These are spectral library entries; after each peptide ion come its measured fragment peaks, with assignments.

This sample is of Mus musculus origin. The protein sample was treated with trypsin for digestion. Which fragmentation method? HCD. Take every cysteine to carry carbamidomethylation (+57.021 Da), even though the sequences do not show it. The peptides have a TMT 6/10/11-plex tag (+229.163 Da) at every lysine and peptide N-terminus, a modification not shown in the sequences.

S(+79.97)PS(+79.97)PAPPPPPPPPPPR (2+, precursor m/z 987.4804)
136.062 6
138.055 11
147.101 7
173.150 34
175.119 8 y1
175.156 12
176.160 25
195.114 6 int. PP
204.087 7
220.025 5
220.034 9
230.170 38 tag ion
248.180 6
274.092 5
299.191 40
317.203 10
361.119 7
376.275 6
397.168 41 b1
449.250 6 y4-NH3
465.266 20
476.275 10 y9²⁺
483.275 7
507.213 8
546.303 8 y5-NH3
563.242 66 b3-H3PO4
563.333 15 y5
573.327 7 y11²⁺
609.287 9
633.353 8
651.364 6
660.384 8 y6
703.340 7
731.329 8 b5-H3PO4
740.408 8 y7-NH3
757.431 22 y7
829.302 10 b5
854.486 9 y8
889.503 34
898.505 39
951.540 39 y9
1048.595 37 y10
1145.646 100 y11
1313.734 71 y13
1479.806 39 y15-H3PO4
Confidence in the match: 99%

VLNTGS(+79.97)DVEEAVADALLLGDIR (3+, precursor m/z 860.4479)
101.071 11
102.055 36 imm. E
104.053 5
110.072 33
120.081 44
133.043 7
136.076 30
138.055 7
143.118 9
158.092 6 y1-NH3
159.092 24
167.081 6
171.113 9
175.119 36 y1
187.071 7
201.087 8
201.123 9
204.087 5
213.087 7
227.103 5
229.118 9
230.170 34 tag ion
231.097 6
241.082 13
248.181 21
258.109 8 int. ADA
259.092 30
271.176 5 y2-NH3
286.139 10 int. VAD
288.203 100 y2
300.155 7 int. EAV
312.119 5 int. EEA-H2O
329.238 9 b1
330.129 10 int. EEA
376.276 23
403.230 6 y3
440.740 8
441.233 7
442.322 11 b2
447.313 5
449.745 33
460.252 18 y4
473.329 6
485.282 26
499.280 16
548.269 6
556.366 15 b3
563.801 20
573.336 18 y5
612.789 5
628.322 11
657.413 10 b4
677.307 5
686.419 16 y6
799.504 9 y7
870.541 15 y8
898.482 23 b7-H3PO4
985.568 14 y9
996.459 18 b7
997.551 11 b8-H3PO4
1056.605 21 y10
1095.528 14 b8
1155.671 7 y11
1156.677 8 y11 isotope
Confidence in the match: 90%
Other candidates: VLNT(+79.97)GSDVEEAVADALLLGDIR - 10%